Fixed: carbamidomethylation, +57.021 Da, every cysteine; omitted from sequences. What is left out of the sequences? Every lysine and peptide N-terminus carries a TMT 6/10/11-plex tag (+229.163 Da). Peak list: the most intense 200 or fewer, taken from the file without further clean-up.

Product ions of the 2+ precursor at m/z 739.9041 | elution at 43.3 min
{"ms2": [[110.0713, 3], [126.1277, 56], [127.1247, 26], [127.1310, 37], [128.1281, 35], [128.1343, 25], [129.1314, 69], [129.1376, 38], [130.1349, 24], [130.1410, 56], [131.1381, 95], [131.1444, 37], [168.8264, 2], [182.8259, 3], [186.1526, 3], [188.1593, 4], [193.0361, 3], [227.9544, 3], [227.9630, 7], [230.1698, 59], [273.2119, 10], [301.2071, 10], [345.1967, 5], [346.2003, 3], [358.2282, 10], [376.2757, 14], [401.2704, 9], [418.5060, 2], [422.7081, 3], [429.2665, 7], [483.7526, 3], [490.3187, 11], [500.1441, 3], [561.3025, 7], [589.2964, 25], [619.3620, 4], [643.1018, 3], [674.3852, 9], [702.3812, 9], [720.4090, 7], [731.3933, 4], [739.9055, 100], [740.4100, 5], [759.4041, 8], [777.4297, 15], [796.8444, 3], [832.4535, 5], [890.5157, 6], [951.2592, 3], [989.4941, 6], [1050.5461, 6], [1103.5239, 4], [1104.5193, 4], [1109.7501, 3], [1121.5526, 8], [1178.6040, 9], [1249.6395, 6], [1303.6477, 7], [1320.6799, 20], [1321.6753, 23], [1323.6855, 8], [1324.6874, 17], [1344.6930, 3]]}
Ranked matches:
#1 AGACLGTENK	confident, 99%
Chemical formula: C56[13C]8H109N15[15N]2O20S | Theoretical neutral mass: 1477.7965 Da | Error: -1.9 ppm | Explained intensity: 84% | Bond coverage: 9 of 9 | Order taken from the database: none
Annotated peaks: y1 (376.28) | y2 (490.32) | y3 (619.36) | y4 (720.41) | y5 (777.43) | y6 (890.52) | y7 (1050.55) | y9 (1178.60) | b1 (301.21) | b2 (358.23) | b3 (429.27) | b4 (589.30) | b5 (702.38) | b6 (759.40) | b8 (989.49) | a1 (273.21) | a3 (401.27) | a4 (561.30) | a5 (674.39) | p-NH3^2 (731.39) | p^2 (739.91) | tag ion (230.17) | reporter ion (126.13) | reporter ion (127.12) | reporter ion (127.13) | reporter ion (128.13) | reporter ion (128.13) | reporter ion (129.13) | reporter ion (129.14) | reporter ion (130.13) | reporter ion (130.14) | reporter ion (131.14) | reporter ion (131.14) | p^2 isotope (740.41)

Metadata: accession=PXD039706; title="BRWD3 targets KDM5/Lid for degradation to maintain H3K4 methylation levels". The sample originates from Drosophila melanogaster. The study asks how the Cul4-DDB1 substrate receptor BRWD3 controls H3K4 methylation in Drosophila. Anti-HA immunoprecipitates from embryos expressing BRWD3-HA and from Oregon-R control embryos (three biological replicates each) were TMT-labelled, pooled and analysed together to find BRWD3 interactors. Sample conditions: material: embryos; time: 18-24 h after egg laying; extract: anti-HA immunoprecipitation; mixed conditions: BRWD3-HA IP and Oregon-R control IP, 3 replicates each. Enzyme: trypsin. Acquisition: HCD on Orbitrap Fusion.